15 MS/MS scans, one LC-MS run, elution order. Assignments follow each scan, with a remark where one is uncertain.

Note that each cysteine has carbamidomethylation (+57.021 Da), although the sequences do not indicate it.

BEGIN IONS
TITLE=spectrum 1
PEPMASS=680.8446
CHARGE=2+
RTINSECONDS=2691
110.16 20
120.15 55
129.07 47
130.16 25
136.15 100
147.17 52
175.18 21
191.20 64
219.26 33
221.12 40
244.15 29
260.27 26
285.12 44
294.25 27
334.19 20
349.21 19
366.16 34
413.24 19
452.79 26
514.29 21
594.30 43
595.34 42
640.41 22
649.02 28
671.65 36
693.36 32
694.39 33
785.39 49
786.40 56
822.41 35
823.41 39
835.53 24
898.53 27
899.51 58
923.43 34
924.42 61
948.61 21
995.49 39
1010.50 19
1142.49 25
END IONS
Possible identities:
- M[Oxidation]HQIALHGYFK | confident, 99%
PTMs: oxidation on M1
Elemental formula: C63H93N17O15S
Share of listed intensity explained: 34%
Backbone bonds with an ion: 7 of 10
Residues whose order the peaks leave open: M1-H2, A5-H7
Interpreted peaks: 147.17 = y1+ | 294.25 = y2+ | 514.29 = y4+ | 835.53 = y7+ | 948.61 = y8+ | 285.12 = b2+ | 413.24 = b3+ | 452.79 = b8++ | 129.07 = y1-H2O+ | 671.65 = prec-H2O++ | 110.16 = imm H | 120.15 = imm F | 136.15 = imm Y

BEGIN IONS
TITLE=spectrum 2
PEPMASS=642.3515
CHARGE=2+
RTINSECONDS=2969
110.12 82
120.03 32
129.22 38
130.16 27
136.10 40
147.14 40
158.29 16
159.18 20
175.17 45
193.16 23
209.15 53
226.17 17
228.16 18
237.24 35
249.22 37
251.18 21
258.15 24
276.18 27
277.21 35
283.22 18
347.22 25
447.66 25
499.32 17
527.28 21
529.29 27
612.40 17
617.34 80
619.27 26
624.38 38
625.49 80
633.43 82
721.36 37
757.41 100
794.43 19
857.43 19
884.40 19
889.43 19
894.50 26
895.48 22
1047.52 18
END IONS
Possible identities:
- LYLHPEALAEK | confident, 99%
PTMs: none
Elemental formula: C60H94N14O17
Share of listed intensity explained: 48%
Backbone bonds with an ion: 7 of 10
Residues whose order the peaks leave open: L1-Y2, E6-L8
Interpreted peaks: 147.14 = y1+ | 276.18 = y2+ | 347.22 = y3+ | 757.41 = y7+ | 894.50 = y8+ | 447.66 = y8++ | 277.21 = b2+ | 527.28 = b4+ | 624.38 = b5+ | 129.22 = y1-H2O+ | 258.15 = y2-H2O+ | 249.22 = a2+ | 499.32 = a4+ | 633.43 = prec-H2O++ | 110.12 = imm H | 136.10 = imm Y

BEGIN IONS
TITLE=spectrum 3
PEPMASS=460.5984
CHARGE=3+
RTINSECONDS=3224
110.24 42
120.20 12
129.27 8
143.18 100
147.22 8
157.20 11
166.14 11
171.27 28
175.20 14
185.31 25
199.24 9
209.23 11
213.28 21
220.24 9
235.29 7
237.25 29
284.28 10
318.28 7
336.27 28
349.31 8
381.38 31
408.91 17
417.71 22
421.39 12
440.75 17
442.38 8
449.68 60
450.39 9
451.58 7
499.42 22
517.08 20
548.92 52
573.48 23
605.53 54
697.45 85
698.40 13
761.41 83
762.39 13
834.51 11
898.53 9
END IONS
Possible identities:
- GLIVVHPM[Oxidation]TALGR | confident, 99%
PTMs: oxidation on M8
Elemental formula: C61H106N18O16S
Share of listed intensity explained: 57%
Backbone bonds with an ion: 5 of 12
Residues whose order the peaks leave open: G1-L2, P7-G12
Interpreted peaks: 175.20 = y1+ | 761.41 = y7+ | 381.38 = y7++ | 898.53 = y8+ | 449.68 = y8++ | 548.92 = y10++ | 605.53 = y11++ | 171.27 = b2+ | 284.28 = b3+ | 157.20 = y1-H2O+ | 440.75 = y8-H2O++ | 143.18 = a2+ | 499.42 = y9++ or y5-H2O+ | 110.24 = imm H | 762.39 = y7+ isotope

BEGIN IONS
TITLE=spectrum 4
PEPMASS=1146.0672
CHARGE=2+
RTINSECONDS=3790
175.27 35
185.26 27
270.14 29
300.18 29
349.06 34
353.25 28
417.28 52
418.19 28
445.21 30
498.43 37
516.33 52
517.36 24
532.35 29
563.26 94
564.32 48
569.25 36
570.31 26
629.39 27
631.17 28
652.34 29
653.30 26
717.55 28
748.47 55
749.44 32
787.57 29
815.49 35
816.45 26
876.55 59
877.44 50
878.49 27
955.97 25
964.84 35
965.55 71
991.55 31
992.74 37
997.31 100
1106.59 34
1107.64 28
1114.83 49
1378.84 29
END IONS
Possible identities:
- LADPTAM[Oxidation]VVATVDDKGQPYQR | confident, 99%
PTMs: oxidation on M7
Elemental formula: C98H159N27O34S
Share of listed intensity explained: 37%
Backbone bonds with an ion: 11 of 20
Residues whose order the peaks leave open: L1-A2, P4-T5, M7-V8, V9-V12, G16-Q17, P18-Q20
Interpreted peaks: 175.27 = y1+ | 563.26 = y4+ | 748.47 = y6+ | 876.55 = y7+ | 991.55 = y8+ | 1106.59 = y9+ | 185.26 = b2+ | 300.18 = b3+ | 498.43 = b5+ | 569.25 = b6+ | 815.49 = b8+ | 787.57 = a8+ | 749.44 = y6+ isotope | 1107.64 = y9+ isotope

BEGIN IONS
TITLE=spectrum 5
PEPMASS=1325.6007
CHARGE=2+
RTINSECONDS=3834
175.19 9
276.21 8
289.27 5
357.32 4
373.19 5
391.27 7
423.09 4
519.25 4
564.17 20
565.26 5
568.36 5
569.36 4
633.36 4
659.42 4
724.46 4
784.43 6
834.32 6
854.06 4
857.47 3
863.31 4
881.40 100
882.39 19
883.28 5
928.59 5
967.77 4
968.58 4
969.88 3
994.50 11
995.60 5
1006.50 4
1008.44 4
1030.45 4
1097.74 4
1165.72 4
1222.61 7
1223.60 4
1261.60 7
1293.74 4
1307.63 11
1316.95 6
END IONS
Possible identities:
- M[Oxidation]KDELSNSQTFMGGNIPGYSSTNR | fairly confident, 95%
PTMs: oxidation on M1
Elemental formula: C109H172N32O41S2
Share of listed intensity explained: 66%
Backbone bonds with an ion: 12 of 23
Residues whose order the peaks leave open: M1-K2, E4-L5, S6-N7, S8-M12, G14-N15, G18-Y19, S20-T22
Interpreted peaks: 175.19 = y1+ | 289.27 = y2+ | 564.17 = y5+ | 784.43 = y7+ | 881.40 = y8+ | 994.50 = y9+ | 1165.72 = y11+ | 1222.61 = y12+ | 276.21 = b2+ | 391.27 = b3+ | 633.36 = b5+ | 834.32 = b7+ | 565.26 = y5+ isotope | 882.39 = y8+ isotope | 995.60 = y9+ isotope | 1223.60 = y12+ isotope

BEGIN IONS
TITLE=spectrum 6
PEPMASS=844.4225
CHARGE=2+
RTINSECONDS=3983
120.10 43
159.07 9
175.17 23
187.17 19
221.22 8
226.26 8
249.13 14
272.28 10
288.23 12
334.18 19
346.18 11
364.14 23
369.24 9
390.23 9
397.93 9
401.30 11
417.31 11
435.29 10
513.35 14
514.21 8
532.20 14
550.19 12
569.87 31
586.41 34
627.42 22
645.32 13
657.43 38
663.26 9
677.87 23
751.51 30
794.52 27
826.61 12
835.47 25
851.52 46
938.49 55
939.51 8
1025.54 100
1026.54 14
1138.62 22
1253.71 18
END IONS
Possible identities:
- GEFTDLSSGHAGQLLR | confident, 99%
PTMs: none
Elemental formula: C72H114N22O25
Share of listed intensity explained: 85%
Backbone bonds with an ion: 13 of 15
Residues whose order the peaks leave open: G1-E2, G12-Q13
Interpreted peaks: 175.17 = y1+ | 288.23 = y2+ | 401.30 = y3+ | 586.41 = y5+ | 657.43 = y6+ | 794.52 = y7+ | 851.52 = y8+ | 938.49 = y9+ | 1025.54 = y10+ | 513.35 = y10++ | 1138.62 = y11+ | 569.87 = y11++ | 1253.71 = y12+ | 627.42 = y12++ | 677.87 = y13++ | 751.51 = y14++ | 187.17 = b2+ | 334.18 = b3+ | 435.29 = b4+ | 550.19 = b5+ | 663.26 = b6+ | 417.31 = b4-H2O+ | 532.20 = b5-H2O+ | 645.32 = b6-H2O+ | 159.07 = a2+ | 835.47 = prec-H2O++ | 120.10 = imm F | 939.51 = y9+ isotope | 1026.54 = y10+ isotope

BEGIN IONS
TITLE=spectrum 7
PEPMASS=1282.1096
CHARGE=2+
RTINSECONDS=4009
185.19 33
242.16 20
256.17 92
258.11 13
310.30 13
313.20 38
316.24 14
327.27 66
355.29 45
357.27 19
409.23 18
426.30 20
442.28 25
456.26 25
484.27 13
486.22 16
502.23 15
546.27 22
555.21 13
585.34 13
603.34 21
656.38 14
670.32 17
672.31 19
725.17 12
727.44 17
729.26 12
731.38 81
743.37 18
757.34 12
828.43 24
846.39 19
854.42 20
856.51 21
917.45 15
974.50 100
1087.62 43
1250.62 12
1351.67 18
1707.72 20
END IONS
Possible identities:
- IAAVAEDGEPCVTYIGADGAGHYVK | confident, 99%
PTMs: only the fixed ones
Elemental formula: C112H171N29O38S
Share of listed intensity explained: 73%
Backbone bonds with an ion: 18 of 24
Residues whose order the peaks leave open: I1-A2, P10-V12, G19-A20, Y23-K25
Interpreted peaks: 409.23 = y3+ | 546.27 = y4+ | 603.34 = y5+ | 731.38 = y7+ | 846.39 = y8+ | 917.45 = y9+ | 974.50 = y10+ | 1087.62 = y11+ | 1250.62 = y12+ | 1351.67 = y13+ | 1707.72 = y16+ | 854.42 = y16++ | 185.19 = b2+ | 256.17 = b3+ | 355.29 = b4+ | 426.30 = b5+ | 555.21 = b6+ | 670.32 = b7+ | 727.44 = b8+ | 856.51 = b9+ | 585.34 = y5-H2O+ | 656.38 = y6-H2O+ | 327.27 = a4+ | 828.43 = a9+ or y8-H2O+

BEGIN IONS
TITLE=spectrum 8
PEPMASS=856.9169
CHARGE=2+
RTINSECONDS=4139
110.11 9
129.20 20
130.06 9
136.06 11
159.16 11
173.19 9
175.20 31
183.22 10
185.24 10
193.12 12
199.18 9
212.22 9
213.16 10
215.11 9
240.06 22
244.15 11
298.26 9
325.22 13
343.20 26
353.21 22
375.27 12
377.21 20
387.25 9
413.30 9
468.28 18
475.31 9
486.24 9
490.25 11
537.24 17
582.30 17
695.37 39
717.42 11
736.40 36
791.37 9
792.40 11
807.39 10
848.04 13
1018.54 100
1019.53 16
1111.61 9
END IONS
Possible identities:
- [Gln->pyro-Glu]-QQLDNLPNAPYVSDR | confident, 99%
PTMs: cyclisation to pyroglutamate on the N-terminus
Elemental formula: C74H113N21O26
Share of listed intensity explained: 59%
Backbone bonds with an ion: 10 of 14
Residues whose order the peaks leave open: Q1-Q2, P10-V12, S13-D14
Interpreted peaks: 175.20 = y1+ | 377.21 = y3+ | 736.40 = y6+ | 807.39 = y7+ | 1018.54 = y9+ | 240.06 = b2+ | 353.21 = b3+ | 468.28 = b4+ | 582.30 = b5+ | 695.37 = b6+ | 792.40 = b7+ | 212.22 = a2+ | 325.22 = a3+ | 848.04 = prec-H2O++ | 136.06 = imm Y | 1019.53 = y9+ isotope

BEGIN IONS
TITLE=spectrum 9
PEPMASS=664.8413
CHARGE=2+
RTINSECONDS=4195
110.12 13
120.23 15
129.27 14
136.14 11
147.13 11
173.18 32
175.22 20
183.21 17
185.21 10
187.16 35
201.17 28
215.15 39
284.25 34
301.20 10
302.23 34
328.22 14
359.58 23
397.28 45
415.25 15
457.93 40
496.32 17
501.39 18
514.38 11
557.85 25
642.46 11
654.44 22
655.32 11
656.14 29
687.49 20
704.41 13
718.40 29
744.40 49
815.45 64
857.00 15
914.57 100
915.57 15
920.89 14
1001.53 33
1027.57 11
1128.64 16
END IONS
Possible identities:
- DVLSVAGPFMHR | confident, 99%
PTMs: none
Elemental formula: C59H93N17O16S
Share of listed intensity explained: 64%
Backbone bonds with an ion: 7 of 11
Residues whose order the peaks leave open: D1-V2, P8-H11
Interpreted peaks: 175.22 = y1+ | 687.49 = y5+ | 744.40 = y6+ | 815.45 = y7+ | 914.57 = y8+ | 457.93 = y8++ | 1001.53 = y9+ | 501.39 = y9++ | 557.85 = y10++ | 215.15 = b2+ | 328.22 = b3+ | 415.25 = b4+ | 514.38 = b5+ | 642.46 = b7+ | 397.28 = b4-H2O+ | 496.32 = b5-H2O+ | 187.16 = a2+ | 656.14 = prec-H2O++ | 110.12 = imm H | 120.23 = imm F | 915.57 = y8+ isotope

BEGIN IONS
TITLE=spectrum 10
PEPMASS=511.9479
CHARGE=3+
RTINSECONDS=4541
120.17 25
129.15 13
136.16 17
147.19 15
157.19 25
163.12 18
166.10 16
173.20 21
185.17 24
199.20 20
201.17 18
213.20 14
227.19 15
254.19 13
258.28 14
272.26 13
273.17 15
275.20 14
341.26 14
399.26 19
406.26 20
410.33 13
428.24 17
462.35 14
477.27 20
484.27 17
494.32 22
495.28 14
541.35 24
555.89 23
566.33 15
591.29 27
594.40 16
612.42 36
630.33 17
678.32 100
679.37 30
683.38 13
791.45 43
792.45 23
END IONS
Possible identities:
- LASLSSALLSNAMQK | confident, 99%
PTMs: none
Elemental formula: C65H116N18O22S
Share of listed intensity explained: 57%
Backbone bonds with an ion: 9 of 14
Residues whose order the peaks leave open: L1-A2, L4-L8
Interpreted peaks: 147.19 = y1+ | 275.20 = y2+ | 406.26 = y3+ | 477.27 = y4+ | 591.29 = y5+ | 678.32 = y6+ | 791.45 = y7+ | 185.17 = b2+ | 272.26 = b3+ | 129.15 = y1-H2O+ | 254.19 = b3-H2O+ | 541.35 = b6-H2O+ | 612.42 = b7-H2O+ | 555.89 = b12-H2O++ | 157.19 = a2+ | 630.33 = b7+ or b13++ | 679.37 = y6+ isotope | 792.45 = y7+ isotope

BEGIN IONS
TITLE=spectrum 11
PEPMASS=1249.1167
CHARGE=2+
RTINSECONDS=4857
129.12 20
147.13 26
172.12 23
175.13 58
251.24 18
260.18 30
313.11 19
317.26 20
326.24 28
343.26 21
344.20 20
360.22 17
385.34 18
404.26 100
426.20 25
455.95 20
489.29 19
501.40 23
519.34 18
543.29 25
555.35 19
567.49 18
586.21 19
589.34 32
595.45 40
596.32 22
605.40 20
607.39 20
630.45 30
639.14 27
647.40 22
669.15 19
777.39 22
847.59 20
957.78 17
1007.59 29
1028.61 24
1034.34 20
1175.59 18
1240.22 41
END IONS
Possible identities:
- VPEIRPPMALEAWCAEQDSGLK | fairly confident, 90%
PTMs: only the fixed ones
Elemental formula: C109H173N29O34S2
Share of listed intensity explained: 47%
Backbone bonds with an ion: 10 of 21
Residues whose order the peaks leave open: V1-E3, I4-R5, P6-W13, A15-E16
Interpreted peaks: 147.13 = y1+ | 260.18 = y2+ | 317.26 = y3+ | 404.26 = y4+ | 519.34 = y5+ | 647.40 = y6+ | 847.59 = y8+ | 1007.59 = y9+ | 326.24 = b3+ | 595.45 = b5+ | 129.12 = y1-H2O+ | 501.40 = y5-H2O+ | 630.45 = y6-NH3+ | 1175.59 = y10-H2O+ | 567.49 = a5+ | 1240.22 = prec-H2O++

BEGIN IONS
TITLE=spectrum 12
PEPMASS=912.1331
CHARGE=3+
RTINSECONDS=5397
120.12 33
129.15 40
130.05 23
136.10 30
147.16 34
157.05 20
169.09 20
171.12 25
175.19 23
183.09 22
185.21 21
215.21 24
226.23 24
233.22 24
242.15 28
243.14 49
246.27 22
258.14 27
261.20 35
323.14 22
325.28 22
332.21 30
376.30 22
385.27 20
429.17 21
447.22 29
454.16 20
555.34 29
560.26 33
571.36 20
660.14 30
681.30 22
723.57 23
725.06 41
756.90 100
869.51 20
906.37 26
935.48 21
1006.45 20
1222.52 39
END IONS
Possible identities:
- KHYPSYAFDLPPQALADLM[Oxidation]LATQK | fairly confident, 90%
PTMs: oxidation on M19
Elemental formula: C126H192N30O36S
Share of listed intensity explained: 51%
Backbone bonds with an ion: 10 of 23
Residues whose order the peaks leave open: H2-Y3, P4-D9, P11-L15, D17-M19, T22-Q23
Interpreted peaks: 147.16 = y1+ | 376.30 = y3+ | 447.22 = y4+ | 560.26 = y5+ | 935.48 = y8+ | 1006.45 = y9+ | 756.90 = y14++ | 869.51 = y23+++ | 429.17 = b3+ | 215.21 = b3++ | 555.34 = b9++ | 1222.52 = b10+ | 129.15 = y1-H2O+ | 258.14 = y2-NH3+ | 660.14 = y12++ or b11++ | 906.37 = prec-H2O+++ | 120.12 = imm F | 136.10 = imm Y

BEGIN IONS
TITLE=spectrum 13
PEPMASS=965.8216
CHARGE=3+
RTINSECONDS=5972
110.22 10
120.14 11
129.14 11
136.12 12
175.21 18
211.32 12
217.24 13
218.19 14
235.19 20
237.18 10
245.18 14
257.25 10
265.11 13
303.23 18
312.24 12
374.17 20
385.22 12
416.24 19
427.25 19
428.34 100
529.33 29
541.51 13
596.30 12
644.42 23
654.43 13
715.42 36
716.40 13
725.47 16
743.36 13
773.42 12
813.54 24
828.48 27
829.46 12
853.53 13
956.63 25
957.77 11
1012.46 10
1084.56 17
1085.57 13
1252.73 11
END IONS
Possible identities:
- TYIM[Oxidation]AFGETPLTDVQQQQLADLLQR | confident, 99%
PTMs: oxidation on M4
Elemental formula: C127H203N33O42S
Share of listed intensity explained: 48%
Backbone bonds with an ion: 12 of 24
Residues whose order the peaks leave open: T1-Y2, I3-A5, G7-Q16
Interpreted peaks: 175.21 = y1+ | 303.23 = y2+ | 416.24 = y3+ | 529.33 = y4+ | 644.42 = y5+ | 715.42 = y6+ | 828.48 = y7+ | 956.63 = y8+ | 1084.56 = y9+ | 265.11 = b2+ | 596.30 = b5+ | 743.36 = b6+ | 1012.46 = b9-H2O+ | 237.18 = a2+ | 120.14 = imm F | 136.12 = imm Y | 716.40 = y6+ isotope | 829.46 = y7+ isotope | 957.77 = y8+ isotope | 1085.57 = y9+ isotope

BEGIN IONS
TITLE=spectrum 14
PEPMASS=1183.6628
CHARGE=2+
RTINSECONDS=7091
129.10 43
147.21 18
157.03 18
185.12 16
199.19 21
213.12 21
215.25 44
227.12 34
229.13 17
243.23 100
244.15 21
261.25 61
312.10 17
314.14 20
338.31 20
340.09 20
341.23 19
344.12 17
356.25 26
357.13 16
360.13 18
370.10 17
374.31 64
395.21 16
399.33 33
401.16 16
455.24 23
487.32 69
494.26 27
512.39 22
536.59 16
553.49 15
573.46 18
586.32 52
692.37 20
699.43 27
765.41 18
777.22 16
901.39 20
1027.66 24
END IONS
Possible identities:
- ELISSPELDNQLTNLIVLLNK | tentative, 50%
- EIISSPELDNQLTNLIVLLNK | tentative, 50%
These differ only by I and L, which have the same mass.
Interpreted peaks (best match): 147.21 = y1+ | 261.25 = y2+ | 374.31 = y3+ | 487.32 = y4+ | 586.32 = y5+ | 699.43 = y6+ | 1027.66 = y9+ | 243.23 = b2+ | 356.25 = b3+ | 129.10 = y1-H2O+ | 338.31 = b3-H2O+ | 512.39 = b5-H2O+ | 215.25 = a2+

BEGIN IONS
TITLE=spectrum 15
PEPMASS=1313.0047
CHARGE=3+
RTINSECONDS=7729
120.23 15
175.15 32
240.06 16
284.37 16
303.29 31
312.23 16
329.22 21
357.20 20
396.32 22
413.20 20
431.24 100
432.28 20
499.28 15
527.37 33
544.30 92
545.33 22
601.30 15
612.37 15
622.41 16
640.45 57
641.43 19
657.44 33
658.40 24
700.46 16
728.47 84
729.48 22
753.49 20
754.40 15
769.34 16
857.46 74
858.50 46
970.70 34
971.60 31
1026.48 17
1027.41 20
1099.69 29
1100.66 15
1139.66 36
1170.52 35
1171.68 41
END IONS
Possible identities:
- ISGVLGLLEQEPDVFLQSGAQANDGEVAEIEALIQQR | fairly confident, 90%
PTMs: none
Elemental formula: C171H278N46O60
Share of listed intensity explained: 81%
Backbone bonds with an ion: 15 of 36
Residues whose order the peaks leave open: I1-V4, L5-G6, E9-E11, P12-A20, Q21-A28
Interpreted peaks: 175.15 = y1+ | 303.29 = y2+ | 431.24 = y3+ | 544.30 = y4+ | 657.44 = y5+ | 728.47 = y6+ | 857.46 = y7+ | 970.70 = y8+ | 1099.69 = y9+ | 357.20 = b4+ | 527.37 = b6+ | 640.45 = b7+ | 753.49 = b8+ | 1139.66 = b11+ | 1027.41 = b20++ | 413.20 = y3-H2O+ | 240.06 = b3-H2O+ | 622.41 = b7-H2O+ | 499.28 = a6+ | 612.37 = a7+ | 329.22 = a4+ or y5++ | 1170.52 = y22++ or y10+ | 120.23 = imm F | 432.28 = y3+ isotope | 545.33 = y4+ isotope | 641.43 = b7+ isotope | 729.48 = y6+ isotope | 858.50 = y7+ isotope | 1100.66 = y9+ isotope

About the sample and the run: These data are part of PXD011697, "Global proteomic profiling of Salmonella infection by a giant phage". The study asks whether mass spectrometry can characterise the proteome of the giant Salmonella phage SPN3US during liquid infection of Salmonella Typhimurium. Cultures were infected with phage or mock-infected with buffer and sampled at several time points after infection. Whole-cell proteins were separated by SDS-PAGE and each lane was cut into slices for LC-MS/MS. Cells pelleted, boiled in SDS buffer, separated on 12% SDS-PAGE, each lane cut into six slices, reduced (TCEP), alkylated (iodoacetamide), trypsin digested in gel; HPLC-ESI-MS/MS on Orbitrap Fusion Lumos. The sample: organism: Salmonella enterica serovar Typhimurium; material: cells; medium: M9CA medium with glucose. Digestion: trypsin. The mass spectrometer used for acquisition was Orbitrap Fusion Lumos. Low-resolution MS/MS; allow 0.5 m/z on fragment masses.